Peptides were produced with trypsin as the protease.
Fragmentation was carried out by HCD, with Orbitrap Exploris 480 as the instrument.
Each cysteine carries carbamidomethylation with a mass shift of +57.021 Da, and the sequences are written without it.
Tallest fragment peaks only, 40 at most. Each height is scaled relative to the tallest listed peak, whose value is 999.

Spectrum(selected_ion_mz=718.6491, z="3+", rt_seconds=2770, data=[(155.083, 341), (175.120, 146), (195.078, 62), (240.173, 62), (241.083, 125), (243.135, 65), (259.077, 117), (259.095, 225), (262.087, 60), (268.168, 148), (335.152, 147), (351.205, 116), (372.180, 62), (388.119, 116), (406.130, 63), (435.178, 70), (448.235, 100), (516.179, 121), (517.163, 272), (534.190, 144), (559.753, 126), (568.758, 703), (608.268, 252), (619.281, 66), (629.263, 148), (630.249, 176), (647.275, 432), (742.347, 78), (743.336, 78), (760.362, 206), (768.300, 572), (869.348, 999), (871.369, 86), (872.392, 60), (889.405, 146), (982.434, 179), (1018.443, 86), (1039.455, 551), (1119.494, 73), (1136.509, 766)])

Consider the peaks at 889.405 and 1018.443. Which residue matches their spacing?
The gap equals 129.038 and corresponds to glutamate (E), which has a residue mass of 129.043.

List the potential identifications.
QM[+15.9949]EELIEEPGLTCCICR [99%]

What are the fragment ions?
869.348 (y6), 1136.509 (y9), 568.758 (y9²⁺), 768.300 (y5), 1039.455 (y8), 647.275 (b5), 155.083 (PG internal), 517.163 (b4-NH3), 608.268 (y4), 259.095 (EE internal), 760.362 (b6), 982.434 (y7), 630.249 (b5-NH3), 629.263 (b5-H2O), 268.168 (PGL internal), 335.152 (y2), 175.120 (y1), 889.405 (b7), 534.190 (b4), 559.753 (y9-H2O²⁺), 241.083 (EE-H2O internal), 516.179 (b4-H2O), 259.077 (b2-NH3), 388.119 (b3-NH3), 448.235 (y3), 1018.443 (b8), 742.347 (b6-H2O), 743.336 (b6-NH3), 435.178 (y6²⁺), 619.281 (a5), 243.135 (EL internal), 406.130 (M[+15.9949]EE internal), 372.180 (EEL internal), 262.087 (TC internal)

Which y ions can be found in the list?
y1, y2, y3, y4, y5, y6, y7, y8 and y9.

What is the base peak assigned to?
The m/z 869.348 peak is y6, meaning the last 6 residues (TCCICR), charge 1+.